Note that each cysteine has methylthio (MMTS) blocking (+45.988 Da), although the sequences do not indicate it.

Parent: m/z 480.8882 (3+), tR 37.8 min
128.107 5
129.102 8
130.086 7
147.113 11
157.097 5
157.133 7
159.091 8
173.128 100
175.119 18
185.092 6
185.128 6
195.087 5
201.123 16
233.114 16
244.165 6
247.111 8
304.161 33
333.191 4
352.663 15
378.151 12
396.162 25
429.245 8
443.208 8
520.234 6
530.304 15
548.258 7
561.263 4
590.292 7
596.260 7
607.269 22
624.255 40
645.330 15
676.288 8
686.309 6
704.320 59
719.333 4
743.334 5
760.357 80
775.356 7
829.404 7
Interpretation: HGNSPMLPSTDER (99%)
PTMs: none
Theoretical neutral mass: 1439.6463 Da
Precursor error: -2.5 ppm
Share of listed intensity explained: 41%
Backbone bonds with an ion: 9 of 12
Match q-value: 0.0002
Neutral mass: 1439.643 Da
Peak assignments: y1 = 175.119, y2 = 304.161, y4 = 520.234, y5 = 607.269, y6 = 704.320, y6++ = 352.663, b2 = 195.087, b4 = 396.162, b5++ = 247.111, b6 = 624.255, y6-H2O = 686.309, b4-H2O = 378.151, b7-H2O = 719.333, a6 = 596.260

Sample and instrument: The biological source of the sample is Marchantia polymorpha. Protease for the digest: trypsin. Spectra were acquired by HCD fragmentation; the instrument was Orbitrap Exploris 480.